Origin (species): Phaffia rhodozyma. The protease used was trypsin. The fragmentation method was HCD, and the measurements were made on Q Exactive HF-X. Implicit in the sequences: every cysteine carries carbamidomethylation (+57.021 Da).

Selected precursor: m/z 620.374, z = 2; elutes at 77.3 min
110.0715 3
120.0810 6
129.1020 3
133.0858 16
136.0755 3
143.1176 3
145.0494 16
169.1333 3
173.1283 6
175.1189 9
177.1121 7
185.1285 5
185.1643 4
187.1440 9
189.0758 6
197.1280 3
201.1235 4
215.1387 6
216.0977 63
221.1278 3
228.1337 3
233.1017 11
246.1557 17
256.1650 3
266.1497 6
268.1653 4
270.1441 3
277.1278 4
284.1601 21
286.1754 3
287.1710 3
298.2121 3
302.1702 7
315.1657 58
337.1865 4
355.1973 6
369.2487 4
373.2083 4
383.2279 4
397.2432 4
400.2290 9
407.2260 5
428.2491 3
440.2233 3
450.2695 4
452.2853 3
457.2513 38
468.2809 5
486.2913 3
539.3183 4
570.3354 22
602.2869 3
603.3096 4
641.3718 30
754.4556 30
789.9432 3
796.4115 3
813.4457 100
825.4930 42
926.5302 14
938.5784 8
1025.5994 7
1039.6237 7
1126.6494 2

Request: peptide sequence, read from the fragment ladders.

The 2+ precursor ion, m/z 620.374, has neutral mass 1238.733 Da.

Here is the y series, read from the C-terminus and starting from water plus a proton (19.018):
y1 175.1189: +156.1011 = R
y3 400.2290: +225.1101 = a gap that may be P + Q (this step gives no order)
y4 457.2513: +57.0223 = G
y5 570.3354: +113.0841 = L/I
y6 641.3718: +71.0364 = A
y7 754.4556: +113.0838 = L/I
y8 825.4930: +71.0374 = A
y9 938.5784: +113.0854 = L/I
y10 1039.6237: +101.0453 = T
y11 1126.6494: +87.0257 = S
From the last y ion to the intact peptide (MH+): 113.09 = L/I

b series | from N-terminus | start H+ (1.007):
b2 201.1235: +200.1162 = a gap that may be L/I + S, or T + V (this step gives no order)
b3 302.1702: +101.0467 = T
b5 486.2913: +184.1211 = a gap that may be A + L/I (this step gives no order)

These singly charged ions give only part of the sequence: LSTLALALG[225.1101]R. Leu and Ile weigh the same, so both are written L.

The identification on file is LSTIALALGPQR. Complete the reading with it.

225.1101 Da is PQ, whose residues add up to 225.111.
The peptide's calculated mass is 1238.735 Da.

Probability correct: 99%
Peak labels:
a2	173.1283
y1	175.1189
b2	201.1235
int(ALA)	256.1650
int(LGP)	268.1653
b3-H2O	284.1601
int(TIA)	286.1754
int(IAL)	298.2121
b3	302.1702
int(IALA)	369.2487
int(STIA)	373.2083
b4-H2O	397.2432
y3	400.2290
y4-NH3	440.2233
y4	457.2513
b5-H2O	468.2809
b5	486.2913
y5	570.3354
y6	641.3718
y7	754.4556
y8	825.4930
y9	938.5784
y10	1039.6237
y11	1126.6494
Likely also present: TNVIPIIEDAR [z=2] - b2 216.0977, y2 246.1557, b3 315.1657, b4 428.2491, y5 603.3096, y7 813.4457, y8 926.5302, y9 1025.5994